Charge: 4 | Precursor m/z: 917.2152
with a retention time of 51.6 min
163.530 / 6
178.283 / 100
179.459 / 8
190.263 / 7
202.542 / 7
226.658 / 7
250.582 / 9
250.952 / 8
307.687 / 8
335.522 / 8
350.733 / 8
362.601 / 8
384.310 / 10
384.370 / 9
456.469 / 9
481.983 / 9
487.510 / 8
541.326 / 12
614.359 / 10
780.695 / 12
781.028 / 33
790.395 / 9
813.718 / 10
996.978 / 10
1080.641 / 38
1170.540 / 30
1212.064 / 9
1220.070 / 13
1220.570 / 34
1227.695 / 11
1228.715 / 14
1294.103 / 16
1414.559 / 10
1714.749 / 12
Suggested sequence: KGDYIHLSPNTHVNMSQSTNDVFPTAIHISTLK (confidence 60%)
Measured neutral mass: 3664.832 Da
Assignments:
| m/z | ion |
|---|---|
| 614.359 | y(11)++ |
| 780.695 | b(21)+++ |
| 781.028 | b(21)+++ isotope |
| 813.718 | b(22)+++ |
| 1080.641 | y(10)+ |
| 1170.540 | b(21)++ |
| 1220.070 | b(22)++ |
| 1220.570 | b(22)++ isotope |

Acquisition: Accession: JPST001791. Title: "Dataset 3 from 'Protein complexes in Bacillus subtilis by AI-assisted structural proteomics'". The sample originates from Bacillus subtilis subsp. subtilis str. 168. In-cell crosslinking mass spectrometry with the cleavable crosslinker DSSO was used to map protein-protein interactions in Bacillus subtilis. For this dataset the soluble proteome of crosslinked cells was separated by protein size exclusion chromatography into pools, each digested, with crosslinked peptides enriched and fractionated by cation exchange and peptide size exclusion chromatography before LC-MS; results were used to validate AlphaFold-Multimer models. Sample conditions: strain: 168; material: cells, soluble proteome; treatment: in-cell crosslinking with DSSO; extract: crosslinked peptides enriched by cation exchange and size exclusion chromatography. Digestion enzyme: trypsin. The peptides were measured on Orbitrap Fusion Lumos.